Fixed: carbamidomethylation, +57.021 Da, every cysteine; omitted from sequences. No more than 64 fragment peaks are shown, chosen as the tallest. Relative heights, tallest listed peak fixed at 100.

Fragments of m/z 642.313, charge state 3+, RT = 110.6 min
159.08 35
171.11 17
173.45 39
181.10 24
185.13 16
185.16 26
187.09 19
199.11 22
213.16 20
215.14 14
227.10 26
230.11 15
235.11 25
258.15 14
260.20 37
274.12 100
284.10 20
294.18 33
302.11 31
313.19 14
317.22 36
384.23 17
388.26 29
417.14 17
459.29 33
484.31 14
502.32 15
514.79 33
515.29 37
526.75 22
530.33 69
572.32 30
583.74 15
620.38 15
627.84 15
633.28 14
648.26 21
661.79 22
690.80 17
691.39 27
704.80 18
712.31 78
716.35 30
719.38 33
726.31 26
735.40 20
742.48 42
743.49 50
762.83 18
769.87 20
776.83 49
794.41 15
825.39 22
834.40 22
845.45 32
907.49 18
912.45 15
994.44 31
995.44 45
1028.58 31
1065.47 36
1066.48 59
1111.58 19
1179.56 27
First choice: TGVEDIVTQVPMDELIK plus a calcium ion in place of two protons (+37.947 Da), site not determined (prob. 0.40)
Measured neutral mass: 1923.917 Da
Assignments: 159.08 b2, 258.15 b3, 260.20 y2, 484.31 y4-H2O, 502.32 y4, 769.87 y13 2+, 825.39 y14-H2O 2+, 834.40 y14 2+, 912.45 y16 2+

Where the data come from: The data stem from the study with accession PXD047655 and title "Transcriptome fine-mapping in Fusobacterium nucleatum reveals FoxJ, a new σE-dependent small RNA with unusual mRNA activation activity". Organism of origin: Fusobacterium nucleatum subsp. nucleatum ATCC 23726. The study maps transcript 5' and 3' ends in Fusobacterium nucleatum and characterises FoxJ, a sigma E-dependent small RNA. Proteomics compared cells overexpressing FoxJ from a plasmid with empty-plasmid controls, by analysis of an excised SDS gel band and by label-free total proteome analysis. Sample conditions: strain: ATCC 23726; material: cells; genome: NZ_CP028109.1. The sample was digested using trypsin. Instrument and fragmentation method: Orbitrap Fusion, HCD.